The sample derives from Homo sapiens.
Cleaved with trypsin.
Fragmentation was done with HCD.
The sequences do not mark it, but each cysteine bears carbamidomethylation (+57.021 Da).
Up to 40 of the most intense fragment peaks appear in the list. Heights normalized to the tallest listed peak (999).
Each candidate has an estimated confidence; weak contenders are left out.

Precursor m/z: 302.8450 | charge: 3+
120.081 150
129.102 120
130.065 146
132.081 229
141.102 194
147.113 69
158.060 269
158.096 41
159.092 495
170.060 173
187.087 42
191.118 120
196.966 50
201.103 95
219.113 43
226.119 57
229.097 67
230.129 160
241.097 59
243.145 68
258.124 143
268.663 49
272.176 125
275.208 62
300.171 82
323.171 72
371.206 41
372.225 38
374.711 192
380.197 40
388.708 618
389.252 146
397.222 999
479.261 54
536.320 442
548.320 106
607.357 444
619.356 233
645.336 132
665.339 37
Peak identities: 147.113 -> y1 +K; 275.208 -> y2 +K; 389.252 -> y3 +N; 536.320 -> y4 +F; 268.663 -> y4²⁺; 607.357 -> y5 +A; 397.222 -> y6²⁺ +W; 300.171 -> b2 +IW; 371.206 -> b3 +A; 129.102 -> y1-H2O; 372.225 -> y3-NH3; 388.708 -> y6-NH3²⁺; 272.176 -> a2; 191.118 -> internal AF-CO; 219.113 -> internal AF; 230.129 -> internal WA-CO; 243.145 -> internal NK; 258.124 -> internal WA; 120.081 -> immonium F; 159.092 -> immonium W
Proposed sequence: IWAFNKK
How sure: almost certain
Not ruled out: nothing close
Formula: C45H67N11O9
Precursor error: +0.9 ppm
Share of listed intensity explained: 66%
Protein's organism: Homo sapiens